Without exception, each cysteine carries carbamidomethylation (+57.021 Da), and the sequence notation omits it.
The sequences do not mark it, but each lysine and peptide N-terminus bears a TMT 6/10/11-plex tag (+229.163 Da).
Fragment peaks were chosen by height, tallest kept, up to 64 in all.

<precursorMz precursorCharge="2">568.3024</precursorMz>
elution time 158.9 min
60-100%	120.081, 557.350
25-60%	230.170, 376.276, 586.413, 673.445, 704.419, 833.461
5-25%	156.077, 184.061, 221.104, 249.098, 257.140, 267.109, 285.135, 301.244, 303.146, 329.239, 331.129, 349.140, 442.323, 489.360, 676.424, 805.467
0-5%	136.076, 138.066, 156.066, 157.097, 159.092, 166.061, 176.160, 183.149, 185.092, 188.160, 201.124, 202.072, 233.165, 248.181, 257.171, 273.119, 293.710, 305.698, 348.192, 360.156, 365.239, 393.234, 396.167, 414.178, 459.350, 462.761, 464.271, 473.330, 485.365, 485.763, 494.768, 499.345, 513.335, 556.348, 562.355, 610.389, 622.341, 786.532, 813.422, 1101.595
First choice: VLDFEHF (95%)
Modified residues: only the fixed ones
Calculated mass: 1134.5913 Da
Intensity explained: 62%
Backbone bonds with an ion: 6 of 6
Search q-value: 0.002
Protein's organism: Homo sapiens
Neutral mass: 1134.590 Da
Peak annotations: 120.081 imm(F), 230.170 whole tag, 249.098 int EH-H2O, 267.109 int EH, 285.135 y2-H2O, 301.244 a1, 303.146 y2, 329.239 b1, 414.178 y3-H2O, 442.323 b2, 485.763 b6^2, 557.350 b3, 676.424 a4, 704.419 b4, 805.467 a5, 833.461 b5

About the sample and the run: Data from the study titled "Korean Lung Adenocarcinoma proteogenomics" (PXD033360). The biological material was derived from Homo sapiens. Sample details: material: lung tissue; clinical group: never-smoker lung adenocarcinoma without EGFR or ALK alteration; extract: tryptic peptides, high-pH reversed-phase fraction, global proteome; fraction: 10. The protease used was trypsin. These are HCD spectra acquired on Q Exactive.